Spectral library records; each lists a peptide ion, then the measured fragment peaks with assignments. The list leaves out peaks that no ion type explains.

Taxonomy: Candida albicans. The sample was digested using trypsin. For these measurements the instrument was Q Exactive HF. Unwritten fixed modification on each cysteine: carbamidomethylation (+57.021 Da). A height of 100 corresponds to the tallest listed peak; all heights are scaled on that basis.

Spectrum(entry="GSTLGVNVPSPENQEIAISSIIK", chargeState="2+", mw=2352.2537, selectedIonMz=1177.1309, mass_to_charge=[129.102, 147.112, 186.123, 214.118, 228.097, 260.196, 271.139, 341.181, 359.192, 370.208, 398.202, 416.213, 460.312, 487.287, 497.271, 515.280, 547.344, 611.313, 612.295, 629.325, 660.428, 700.399, 710.385, 711.366, 721.395, 728.392, 731.463, 813.439, 844.549, 862.973, 912.479, 973.590, 1101.652, 1215.682, 1441.785, 1528.815, 1607.852, 1625.870, 1724.948, 1806.914, 1838.985], int=[19, 2, 2, 2, 3, 2, 4, 2, 2, 4, 3, 2, 2, 3, 5, 3, 10, 3, 10, 5, 4, 3, 8, 11, 4, 21, 7, 8, 2, 3, 2, 2, 2, 3, 12, 3, 4, 100, 6, 1, 10], label=["y1-H2O", "y1", "int(VN-CO)", "int(VN)", "b3-H2O", "y2", "int(GVN)", "b4-H2O", "b4", "int(GVNV)", "b5-H2O", "b5", "y4", "a6", "b6-H2O", "b6", "y5", "b7-H2O", "b7-NH3", "b7", "y6", "a8", "b8-H2O", "b8-NH3", "y13²⁺", "b8", "y7", "y15²⁺", "y8", "y16²⁺", "b10", "y9", "y10", "y11", "y13", "y14", "y15-H2O", "y15", "y16", "b18", "y17"])
Probability: 99%

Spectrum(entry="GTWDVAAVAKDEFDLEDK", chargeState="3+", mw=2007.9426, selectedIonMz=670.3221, mass_to_charge=[120.081, 129.102, 130.086, 131.081, 141.065, 147.113, 159.076, 159.091, 187.086, 187.107, 200.139, 215.102, 242.149, 262.139, 286.139, 302.113, 313.186, 327.144, 357.176, 373.171, 391.180, 401.180, 442.171, 460.182, 504.265, 541.240, 559.247, 569.765, 605.284, 617.629, 619.294, 654.818, 664.317, 683.312, 690.336, 725.855, 766.359, 775.389, 824.391, 832.902, 877.397, 895.395, 917.428, 925.943, 1010.428, 1138.523, 1209.561, 1308.631, 1379.668, 1450.702], int=[15, 52, 8, 23, 7, 15, 22, 100, 10, 11, 8, 8, 17, 29, 27, 40, 6, 21, 23, 19, 8, 7, 11, 9, 24, 6, 6, 12, 18, 5, 10, 16, 13, 4, 32, 74, 12, 59, 5, 86, 5, 10, 6, 44, 38, 22, 39, 11, 10, 6], label=["immonium F", "y1-H2O", "y1-NH3", "a2", "b2-H2O", "y1", "b2", "immonium W", "y3-H2O²⁺", "int(DV-CO)", "int(AK)", "int(DV)", "int(VAA)", "y2", "int(DVA)", "int(WD)", "int(AAVA)", "b3-H2O", "int(DVAA)", "y3-H2O", "y3", "int(WDV)", "b4-H2O", "b4", "y4", "b5-H2O", "b5", "y9²⁺", "y10²⁺", "y16³⁺", "y5", "y11²⁺", "precursor-H2O³⁺", "b7-H2O", "y12²⁺", "y13²⁺", "y6", "y14²⁺", "y15-NH3²⁺", "y15²⁺", "y7-H2O", "y7", "y16-NH3²⁺", "y16²⁺", "y8", "y9", "y10", "y11", "y12", "y13"])
Probability: 99%

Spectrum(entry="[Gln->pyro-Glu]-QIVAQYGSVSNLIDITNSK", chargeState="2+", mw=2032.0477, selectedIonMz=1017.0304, mass_to_charge=[129.102, 136.076, 147.112, 171.113, 200.102, 201.123, 202.083, 228.134, 229.119, 234.145, 292.128, 296.196, 299.171, 315.165, 324.191, 348.188, 349.148, 367.234, 395.228, 412.254, 449.234, 523.286, 562.318, 660.324, 668.342, 677.344, 686.349, 726.345, 743.373, 790.429, 810.914, 812.393, 903.514, 911.460, 1086.586, 1104.587, 1203.653, 1243.631, 1290.682, 1329.705, 1330.686, 1347.708, 1493.745, 1510.772], int=[22, 7, 9, 9, 25, 7, 7, 15, 6, 15, 6, 14, 29, 12, 96, 22, 6, 8, 77, 29, 73, 55, 23, 6, 8, 66, 62, 5, 20, 27, 9, 13, 20, 12, 8, 77, 23, 31, 25, 11, 11, 100, 7, 74], label=["y1-H2O", "immonium Y", "y1", "int(VA)", "int(AQ)", "int(ID-CO)", "int(SN)", "int(NL)", "int(ID)", "y2", "int(QY)", "a3", "int(VAQ)", "int(SNL)", "b3", "y3", "int(QYG)", "a4", "b4", "int(IVAQ)", "y4", "b5", "y5", "y6-NH3", "b6-H2O", "y6", "b6", "b7-NH3", "b7", "y7", "y15-H2O²⁺", "b8-H2O", "y8", "b9-H2O", "y10-H2O", "y10", "y11", "b12", "y12", "y13-H2O", "y13-NH3", "y13", "y14-NH3", "y14"])
Probability: 99%